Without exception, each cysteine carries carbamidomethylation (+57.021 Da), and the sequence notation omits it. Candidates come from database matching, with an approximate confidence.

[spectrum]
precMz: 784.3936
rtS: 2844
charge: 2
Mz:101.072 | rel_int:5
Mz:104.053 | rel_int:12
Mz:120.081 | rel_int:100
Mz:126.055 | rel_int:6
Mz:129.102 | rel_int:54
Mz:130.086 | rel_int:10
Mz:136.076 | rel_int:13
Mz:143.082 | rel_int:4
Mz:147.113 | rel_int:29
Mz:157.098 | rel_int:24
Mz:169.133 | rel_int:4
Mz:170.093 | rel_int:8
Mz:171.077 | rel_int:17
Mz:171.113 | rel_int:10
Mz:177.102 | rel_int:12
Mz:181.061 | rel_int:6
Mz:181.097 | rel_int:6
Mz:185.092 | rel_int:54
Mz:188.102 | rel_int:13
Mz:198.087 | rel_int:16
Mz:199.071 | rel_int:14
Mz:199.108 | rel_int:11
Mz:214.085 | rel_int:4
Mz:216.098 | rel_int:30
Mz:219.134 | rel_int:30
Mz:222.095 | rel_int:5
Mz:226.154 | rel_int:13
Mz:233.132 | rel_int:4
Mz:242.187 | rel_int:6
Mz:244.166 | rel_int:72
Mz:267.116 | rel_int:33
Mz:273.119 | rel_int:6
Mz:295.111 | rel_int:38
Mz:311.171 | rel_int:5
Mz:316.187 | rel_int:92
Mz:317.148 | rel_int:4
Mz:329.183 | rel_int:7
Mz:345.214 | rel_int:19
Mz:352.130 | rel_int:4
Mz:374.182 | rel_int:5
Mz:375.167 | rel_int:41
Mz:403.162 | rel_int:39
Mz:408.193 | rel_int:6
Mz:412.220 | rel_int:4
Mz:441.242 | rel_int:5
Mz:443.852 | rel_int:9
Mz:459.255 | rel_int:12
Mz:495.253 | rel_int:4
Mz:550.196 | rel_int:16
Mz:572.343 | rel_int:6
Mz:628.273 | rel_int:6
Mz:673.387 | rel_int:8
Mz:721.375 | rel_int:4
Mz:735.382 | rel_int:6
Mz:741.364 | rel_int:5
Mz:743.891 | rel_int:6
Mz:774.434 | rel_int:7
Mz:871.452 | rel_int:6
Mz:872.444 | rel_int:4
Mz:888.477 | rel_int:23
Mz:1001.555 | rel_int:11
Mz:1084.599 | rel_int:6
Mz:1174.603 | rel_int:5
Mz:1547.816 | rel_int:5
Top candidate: QSGFM(ox)LNTTLNTPK
Match probability: 0.99
Chemical formula: C67H110N18O23S; Precursor mass error: +0.9 ppm; Bond coverage: 11 of 13; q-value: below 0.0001; Measured neutral mass: 1566.773 Da; Residues the ladder does not order: Q1-S2, F4-M5
Matched peaks: a1 = 101.072, imm(M) = 104.053, imm(F) = 120.081, y1-18 = 129.102, y1-17 = 130.086, y1 = 147.113, int TP-28 = 171.113, int TP-18 = 181.097, a2 = 188.102, b2-18 = 198.087, b2-17 = 199.071, int TP = 199.108, b2 = 216.098, y2-18 = 226.154, y2 = 244.166, int FM(ox)-28 = 267.116, b3 = 273.119, int FM(ox) = 295.111, int LNT-18 = 311.171, int TTL = 316.187, int LNT = 329.183, y3 = 345.214, int GFM(ox) = 352.130, int M(ox)LN = 375.167, b4-17 = 403.162, int FM(ox)L = 408.193, y4-18 = 441.242, y4 = 459.255, b5-17 = 550.196, y5 = 572.343, y6 = 673.387, y7 = 774.434, y8-17 = 871.452, y8 = 888.477, y9 = 1001.555, y10-64 = 1084.599

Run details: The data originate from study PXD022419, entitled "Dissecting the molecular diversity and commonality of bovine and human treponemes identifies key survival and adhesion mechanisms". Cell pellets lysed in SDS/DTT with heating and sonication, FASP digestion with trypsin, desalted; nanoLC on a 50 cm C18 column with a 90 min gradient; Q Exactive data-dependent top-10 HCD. The sample: material: cell pellet. The peptides result from digestion with trypsin. Instrument = Q Exactive.